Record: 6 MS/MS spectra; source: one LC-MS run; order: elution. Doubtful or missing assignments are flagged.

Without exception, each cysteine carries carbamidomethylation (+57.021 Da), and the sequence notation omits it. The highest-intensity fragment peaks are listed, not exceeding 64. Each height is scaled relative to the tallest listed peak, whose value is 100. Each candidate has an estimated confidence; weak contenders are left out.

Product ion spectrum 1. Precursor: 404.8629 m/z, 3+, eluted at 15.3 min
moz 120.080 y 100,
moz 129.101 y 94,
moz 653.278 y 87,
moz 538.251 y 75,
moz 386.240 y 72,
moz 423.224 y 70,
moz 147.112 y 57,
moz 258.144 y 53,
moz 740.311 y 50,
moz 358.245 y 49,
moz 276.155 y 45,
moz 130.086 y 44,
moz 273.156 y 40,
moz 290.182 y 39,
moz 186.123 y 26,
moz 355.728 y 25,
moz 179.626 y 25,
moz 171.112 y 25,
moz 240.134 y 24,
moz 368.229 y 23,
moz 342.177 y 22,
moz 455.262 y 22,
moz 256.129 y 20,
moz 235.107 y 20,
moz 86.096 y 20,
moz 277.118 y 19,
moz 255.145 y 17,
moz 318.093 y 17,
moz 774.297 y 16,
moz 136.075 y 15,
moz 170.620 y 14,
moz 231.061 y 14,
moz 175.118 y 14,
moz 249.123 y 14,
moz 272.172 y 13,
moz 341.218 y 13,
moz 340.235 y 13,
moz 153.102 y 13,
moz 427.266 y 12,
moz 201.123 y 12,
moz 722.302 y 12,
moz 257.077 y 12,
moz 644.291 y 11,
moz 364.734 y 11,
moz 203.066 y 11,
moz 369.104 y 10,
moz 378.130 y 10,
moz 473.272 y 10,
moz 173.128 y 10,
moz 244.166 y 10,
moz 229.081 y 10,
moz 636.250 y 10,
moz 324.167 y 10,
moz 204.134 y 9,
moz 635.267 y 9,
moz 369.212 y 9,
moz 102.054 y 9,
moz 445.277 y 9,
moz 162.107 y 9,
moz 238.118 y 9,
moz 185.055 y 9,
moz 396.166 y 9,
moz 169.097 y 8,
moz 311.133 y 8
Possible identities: unidentified
Several fragments fit a peptide of similar m/z: KGSISSNDFEK, 3+, precursor 404.53. Ions: y1 147.112, b2 186.123, b3 273.156, y2 276.155, b4 386.240, y3 423.224, b5 473.272, y4 538.251

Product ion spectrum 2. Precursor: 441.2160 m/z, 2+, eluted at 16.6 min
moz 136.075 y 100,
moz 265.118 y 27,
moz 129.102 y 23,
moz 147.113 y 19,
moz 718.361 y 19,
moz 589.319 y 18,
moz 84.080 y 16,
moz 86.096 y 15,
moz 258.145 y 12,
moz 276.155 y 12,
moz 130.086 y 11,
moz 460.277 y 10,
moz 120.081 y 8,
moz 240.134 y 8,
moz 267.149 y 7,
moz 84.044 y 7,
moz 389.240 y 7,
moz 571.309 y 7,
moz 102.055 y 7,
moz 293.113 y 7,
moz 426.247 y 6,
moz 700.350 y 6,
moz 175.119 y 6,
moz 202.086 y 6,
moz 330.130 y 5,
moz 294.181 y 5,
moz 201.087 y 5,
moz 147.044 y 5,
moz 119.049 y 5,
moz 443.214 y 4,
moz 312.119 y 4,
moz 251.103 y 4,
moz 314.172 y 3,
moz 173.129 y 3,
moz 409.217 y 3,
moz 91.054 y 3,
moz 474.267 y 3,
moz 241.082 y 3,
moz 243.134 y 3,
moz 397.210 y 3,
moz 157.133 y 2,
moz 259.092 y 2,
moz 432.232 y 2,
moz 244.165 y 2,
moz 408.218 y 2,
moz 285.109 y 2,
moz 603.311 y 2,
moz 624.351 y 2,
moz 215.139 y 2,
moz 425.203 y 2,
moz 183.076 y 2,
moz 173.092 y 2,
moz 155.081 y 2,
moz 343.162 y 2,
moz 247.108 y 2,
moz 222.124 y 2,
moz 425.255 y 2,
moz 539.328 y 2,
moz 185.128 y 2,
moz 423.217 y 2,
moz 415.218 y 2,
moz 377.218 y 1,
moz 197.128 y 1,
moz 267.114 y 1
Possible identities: {"YEEALEK": "99%"}
Precursor error: -0.4 ppm
Fragment annotation:
moz 136.075 y 100 label Y immonium,
moz 265.118 y 27 label a2,
moz 129.102 y 23 label y1-H2O,
moz 147.113 y 19 label y1,
moz 718.361 y 19 label y6,
moz 589.319 y 18 label y5,
moz 84.080 y 16 label K-NH3 immonium,
moz 86.096 y 15 label L/I immonium,
moz 258.145 y 12 label y2-H2O,
moz 276.155 y 12 label y2,
moz 130.086 y 11 label y1-NH3,
moz 460.277 y 10 label y4,
moz 120.081 y 8 label unassigned,
moz 240.134 y 8 label unassigned,
moz 267.149 y 7 label unassigned,
moz 84.044 y 7 label E-H2O immonium,
moz 389.240 y 7 label y3,
moz 571.309 y 7 label y5-H2O,
moz 102.055 y 7 label E immonium,
moz 293.113 y 7 label b2,
moz 426.247 y 6 label unassigned,
moz 700.350 y 6 label y6-H2O,
moz 175.119 y 6 label unassigned,
moz 202.086 y 6 label unassigned,
moz 330.130 y 5 label internal EEA,
moz 294.181 y 5 label unassigned,
moz 201.087 y 5 label internal EA,
moz 147.044 y 5 label unassigned,
moz 119.049 y 5 label unassigned,
moz 443.214 y 4 label internal EEAL,
moz 312.119 y 4 label internal EEA-H2O,
moz 251.103 y 4 label unassigned,
moz 314.172 y 3 label internal EAL,
moz 173.129 y 3 label unassigned,
moz 409.217 y 3 label unassigned,
moz 91.054 y 3 label unassigned,
moz 474.267 y 3 label unassigned,
moz 241.082 y 3 label internal EE-H2O,
moz 243.134 y 3 label internal LE,
moz 397.210 y 3 label unassigned,
moz 157.133 y 2 label internal AL-CO,
moz 259.092 y 2 label internal EE,
moz 432.232 y 2 label unassigned,
moz 244.165 y 2 label unassigned,
moz 408.218 y 2 label unassigned,
moz 285.109 y 2 label unassigned,
moz 603.311 y 2 label unassigned,
moz 624.351 y 2 label unassigned,
moz 215.139 y 2 label internal LE-CO,
moz 425.203 y 2 label unassigned,
moz 183.076 y 2 label internal EA-H2O,
moz 173.092 y 2 label internal EA-CO,
moz 155.081 y 2 label unassigned,
moz 343.162 y 2 label unassigned,
moz 247.108 y 2 label unassigned,
moz 222.124 y 2 label unassigned,
moz 425.255 y 2 label unassigned,
moz 539.328 y 2 label unassigned,
moz 185.128 y 2 label internal AL,
moz 423.217 y 2 label unassigned,
moz 415.218 y 2 label unassigned,
moz 377.218 y 1 label unassigned,
moz 197.128 y 1 label unassigned,
moz 267.114 y 1 label unassigned

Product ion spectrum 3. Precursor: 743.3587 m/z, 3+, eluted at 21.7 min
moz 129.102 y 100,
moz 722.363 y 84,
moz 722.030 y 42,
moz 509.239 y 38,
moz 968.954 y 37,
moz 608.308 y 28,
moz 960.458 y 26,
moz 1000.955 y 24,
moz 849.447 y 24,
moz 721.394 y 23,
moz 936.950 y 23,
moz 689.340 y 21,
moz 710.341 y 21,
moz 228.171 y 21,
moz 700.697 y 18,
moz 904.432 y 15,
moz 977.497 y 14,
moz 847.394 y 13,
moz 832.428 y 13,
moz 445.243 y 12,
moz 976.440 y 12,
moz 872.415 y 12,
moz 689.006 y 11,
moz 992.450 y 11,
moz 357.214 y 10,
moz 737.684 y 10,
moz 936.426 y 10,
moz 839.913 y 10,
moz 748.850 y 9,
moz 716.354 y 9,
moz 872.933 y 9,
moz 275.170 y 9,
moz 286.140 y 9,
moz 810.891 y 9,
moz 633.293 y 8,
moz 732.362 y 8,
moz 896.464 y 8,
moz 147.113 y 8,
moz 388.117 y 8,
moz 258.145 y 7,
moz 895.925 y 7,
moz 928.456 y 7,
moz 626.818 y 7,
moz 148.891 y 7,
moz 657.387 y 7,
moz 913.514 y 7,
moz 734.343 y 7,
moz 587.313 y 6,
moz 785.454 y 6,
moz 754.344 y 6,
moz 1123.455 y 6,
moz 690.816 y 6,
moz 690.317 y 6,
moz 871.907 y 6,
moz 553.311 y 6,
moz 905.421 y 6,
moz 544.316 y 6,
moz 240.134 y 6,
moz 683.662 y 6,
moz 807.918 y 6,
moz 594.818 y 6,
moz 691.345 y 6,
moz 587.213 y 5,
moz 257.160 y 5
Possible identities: no reliable match

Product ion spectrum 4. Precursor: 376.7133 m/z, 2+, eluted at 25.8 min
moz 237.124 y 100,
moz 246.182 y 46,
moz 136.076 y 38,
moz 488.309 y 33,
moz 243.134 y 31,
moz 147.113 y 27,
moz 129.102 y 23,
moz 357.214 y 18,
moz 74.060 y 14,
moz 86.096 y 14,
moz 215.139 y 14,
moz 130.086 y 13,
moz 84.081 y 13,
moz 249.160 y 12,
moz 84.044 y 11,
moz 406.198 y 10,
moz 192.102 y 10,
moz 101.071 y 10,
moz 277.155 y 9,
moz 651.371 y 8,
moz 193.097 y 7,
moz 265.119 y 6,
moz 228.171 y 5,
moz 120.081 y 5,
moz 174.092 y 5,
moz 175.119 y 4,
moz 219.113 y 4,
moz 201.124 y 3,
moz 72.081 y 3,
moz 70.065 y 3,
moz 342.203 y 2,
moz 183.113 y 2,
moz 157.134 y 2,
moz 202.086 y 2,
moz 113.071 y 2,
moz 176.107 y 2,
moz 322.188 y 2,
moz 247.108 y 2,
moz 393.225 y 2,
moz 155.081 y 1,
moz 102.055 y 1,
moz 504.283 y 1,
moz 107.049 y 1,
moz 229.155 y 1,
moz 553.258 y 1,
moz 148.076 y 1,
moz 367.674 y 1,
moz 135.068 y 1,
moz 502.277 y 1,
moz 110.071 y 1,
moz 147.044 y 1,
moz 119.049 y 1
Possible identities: unidentified

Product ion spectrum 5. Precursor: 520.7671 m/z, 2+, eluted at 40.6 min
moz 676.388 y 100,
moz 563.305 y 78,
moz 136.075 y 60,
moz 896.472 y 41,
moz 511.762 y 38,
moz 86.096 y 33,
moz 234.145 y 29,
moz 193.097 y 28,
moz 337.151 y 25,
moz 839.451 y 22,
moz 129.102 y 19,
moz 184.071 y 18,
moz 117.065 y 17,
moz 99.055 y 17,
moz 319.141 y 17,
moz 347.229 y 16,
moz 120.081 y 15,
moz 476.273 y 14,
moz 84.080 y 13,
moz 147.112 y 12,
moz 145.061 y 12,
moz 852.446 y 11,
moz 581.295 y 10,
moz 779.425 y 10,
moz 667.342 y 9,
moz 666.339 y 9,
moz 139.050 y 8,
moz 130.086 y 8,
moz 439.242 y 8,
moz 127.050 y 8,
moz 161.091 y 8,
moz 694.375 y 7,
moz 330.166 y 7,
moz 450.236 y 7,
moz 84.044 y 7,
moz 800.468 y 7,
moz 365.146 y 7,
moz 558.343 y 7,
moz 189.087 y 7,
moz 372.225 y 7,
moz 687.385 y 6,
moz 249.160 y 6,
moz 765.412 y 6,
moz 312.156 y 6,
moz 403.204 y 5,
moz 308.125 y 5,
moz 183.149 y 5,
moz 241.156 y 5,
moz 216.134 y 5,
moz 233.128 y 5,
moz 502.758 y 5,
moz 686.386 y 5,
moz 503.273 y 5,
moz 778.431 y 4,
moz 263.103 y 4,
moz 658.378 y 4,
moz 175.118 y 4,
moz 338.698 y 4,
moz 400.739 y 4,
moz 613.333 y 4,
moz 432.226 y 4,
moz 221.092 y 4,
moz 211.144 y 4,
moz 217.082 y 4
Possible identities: {"GSGYLSEISK": "99%"}
Precursor error: +1.0 ppm
Protein match: Mitochondrial 3'-tRNA processing endonuclease Trz2 (KIW84_020900, A0A9D4YBZ9)
Fragment annotation:
moz 676.388 y 100 label y6,
moz 563.305 y 78 label y5,
moz 136.075 y 60 label Y immonium,
moz 896.472 y 41 label y8,
moz 511.762 y 38 label prec-H2O^2,
moz 86.096 y 33 label L/I immonium,
moz 234.145 y 29 label y2,
moz 193.097 y 28 label internal GY-CO,
moz 337.151 y 25 label a4,
moz 839.451 y 22 label y7,
moz 129.102 y 19 label y1-H2O,
moz 184.071 y 18 label b3-H2O,
moz 117.065 y 17 label a2,
moz 99.055 y 17 label unassigned,
moz 319.141 y 17 label unassigned,
moz 347.229 y 16 label y3,
moz 120.081 y 15 label unassigned,
moz 476.273 y 14 label y4,
moz 84.080 y 13 label K-NH3 immonium,
moz 147.112 y 12 label y1,
moz 145.061 y 12 label b2,
moz 852.446 y 11 label unassigned,
moz 581.295 y 10 label unassigned,
moz 779.425 y 10 label unassigned,
moz 667.342 y 9 label unassigned,
moz 666.339 y 9 label unassigned,
moz 139.050 y 8 label unassigned,
moz 130.086 y 8 label y1-NH3,
moz 439.242 y 8 label unassigned,
moz 127.050 y 8 label b2-H2O,
moz 161.091 y 8 label unassigned,
moz 694.375 y 7 label unassigned,
moz 330.166 y 7 label internal LSE,
moz 450.236 y 7 label unassigned,
moz 84.044 y 7 label E-H2O immonium,
moz 800.468 y 7 label unassigned,
moz 365.146 y 7 label b4,
moz 558.343 y 7 label unassigned,
moz 189.087 y 7 label internal SE-CO,
moz 372.225 y 7 label unassigned,
moz 687.385 y 6 label unassigned,
moz 249.160 y 6 label unassigned,
moz 765.412 y 6 label unassigned,
moz 312.156 y 6 label internal LSE-H2O,
moz 403.204 y 5 label unassigned,
moz 308.125 y 5 label internal SGY,
moz 183.149 y 5 label unassigned,
moz 241.156 y 5 label unassigned,
moz 216.134 y 5 label y2-H2O,
moz 233.128 y 5 label unassigned,
moz 502.758 y 5 label unassigned,
moz 686.386 y 5 label unassigned,
moz 503.273 y 5 label unassigned,
moz 778.431 y 4 label unassigned,
moz 263.103 y 4 label unassigned,
moz 658.378 y 4 label y6-H2O,
moz 175.118 y 4 label unassigned,
moz 338.698 y 4 label y6^2,
moz 400.739 y 4 label unassigned,
moz 613.333 y 4 label unassigned,
moz 432.226 y 4 label unassigned,
moz 221.092 y 4 label internal GY,
moz 211.144 y 4 label unassigned,
moz 217.082 y 4 label internal SE

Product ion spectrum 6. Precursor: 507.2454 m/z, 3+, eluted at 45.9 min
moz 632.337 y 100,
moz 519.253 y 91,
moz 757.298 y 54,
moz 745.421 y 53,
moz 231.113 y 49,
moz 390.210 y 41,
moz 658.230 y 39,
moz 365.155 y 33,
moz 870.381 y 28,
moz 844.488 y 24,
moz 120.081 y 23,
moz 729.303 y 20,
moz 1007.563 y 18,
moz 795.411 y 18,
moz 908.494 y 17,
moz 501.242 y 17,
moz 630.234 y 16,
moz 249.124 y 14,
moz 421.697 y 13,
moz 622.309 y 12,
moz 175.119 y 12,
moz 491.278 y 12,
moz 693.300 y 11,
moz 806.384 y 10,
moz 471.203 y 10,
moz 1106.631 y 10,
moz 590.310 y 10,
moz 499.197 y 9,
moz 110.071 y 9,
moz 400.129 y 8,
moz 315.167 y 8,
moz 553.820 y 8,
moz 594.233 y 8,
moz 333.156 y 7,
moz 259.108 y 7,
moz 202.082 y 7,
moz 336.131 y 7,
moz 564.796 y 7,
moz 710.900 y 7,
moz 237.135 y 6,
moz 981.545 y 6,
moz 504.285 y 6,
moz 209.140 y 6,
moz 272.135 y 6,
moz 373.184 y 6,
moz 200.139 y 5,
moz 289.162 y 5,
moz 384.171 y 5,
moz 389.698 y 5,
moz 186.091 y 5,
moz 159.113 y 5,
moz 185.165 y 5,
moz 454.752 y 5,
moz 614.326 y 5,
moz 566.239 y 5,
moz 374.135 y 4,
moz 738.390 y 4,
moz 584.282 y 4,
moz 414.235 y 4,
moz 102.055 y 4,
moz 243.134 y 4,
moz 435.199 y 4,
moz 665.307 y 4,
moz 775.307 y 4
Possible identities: {"EFDM[Oxidation]HVIIETNR": "99%"}
Precursor error: +0.5 ppm
Protein match: magnesium-protoporphyrin IX monomethyl ester (oxidative) cyclase (KIW84_032779, A0A9D4XUV2)
Fragment annotation:
moz 632.337 y 100 label y5,
moz 519.253 y 91 label y4,
moz 757.298 y 54 label b6-H2O,
moz 745.421 y 53 label y6,
moz 231.113 y 49 label unassigned,
moz 390.210 y 41 label y3,
moz 658.230 y 39 label b5-H2O,
moz 365.155 y 33 label unassigned,
moz 870.381 y 28 label b7-H2O,
moz 844.488 y 24 label y7,
moz 120.081 y 23 label F immonium,
moz 729.303 y 20 label unassigned,
moz 1007.563 y 18 label unassigned,
moz 795.411 y 18 label unassigned,
moz 908.494 y 17 label unassigned,
moz 501.242 y 17 label b8^2,
moz 630.234 y 16 label unassigned,
moz 249.124 y 14 label a2,
moz 421.697 y 13 label unassigned,
moz 622.309 y 12 label y10^2,
moz 175.119 y 12 label y1,
moz 491.278 y 12 label y8^2,
moz 693.300 y 11 label unassigned,
moz 806.384 y 10 label unassigned,
moz 471.203 y 10 label unassigned,
moz 1106.631 y 10 label unassigned,
moz 590.310 y 10 label y10-CH4SO^2,
moz 499.197 y 9 label internal DM[Oxidation]HV,
moz 110.071 y 9 label H immonium,
moz 400.129 y 8 label internal DM[Oxidation]H,
moz 315.167 y 8 label unassigned,
moz 553.820 y 8 label unassigned,
moz 594.233 y 8 label unassigned,
moz 333.156 y 7 label unassigned,
moz 259.108 y 7 label b2-H2O,
moz 202.082 y 7 label unassigned,
moz 336.131 y 7 label unassigned,
moz 564.796 y 7 label y9^2,
moz 710.900 y 7 label unassigned,
moz 237.135 y 6 label internal HV,
moz 981.545 y 6 label y8,
moz 504.285 y 6 label unassigned,
moz 209.140 y 6 label internal HV-CO,
moz 272.135 y 6 label y2-NH3,
moz 373.184 y 6 label y3-NH3,
moz 200.139 y 5 label unassigned,
moz 289.162 y 5 label y2,
moz 384.171 y 5 label internal M[Oxidation]HV,
moz 389.698 y 5 label unassigned,
moz 186.091 y 5 label unassigned,
moz 159.113 y 5 label unassigned,
moz 185.165 y 5 label unassigned,
moz 454.752 y 5 label unassigned,
moz 614.326 y 5 label y5-H2O,
moz 566.239 y 5 label unassigned,
moz 374.135 y 4 label b3-H2O,
moz 738.390 y 4 label unassigned,
moz 584.282 y 4 label unassigned,
moz 414.235 y 4 label y7-NH3^2,
moz 102.055 y 4 label a1,
moz 243.134 y 4 label internal IE,
moz 435.199 y 4 label unassigned,
moz 665.307 y 4 label unassigned,
moz 775.307 y 4 label b6

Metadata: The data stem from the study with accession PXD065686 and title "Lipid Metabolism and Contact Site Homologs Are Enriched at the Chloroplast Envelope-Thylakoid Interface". Origin (species): Lathyrus oleraceus. The sample: material: chloroplast membrane fraction; extract: sucrose gradient membrane fraction, in-gel tryptic digest. Enzyme: trypsin. Measurements were performed with Orbitrap Eclipse as the instrument.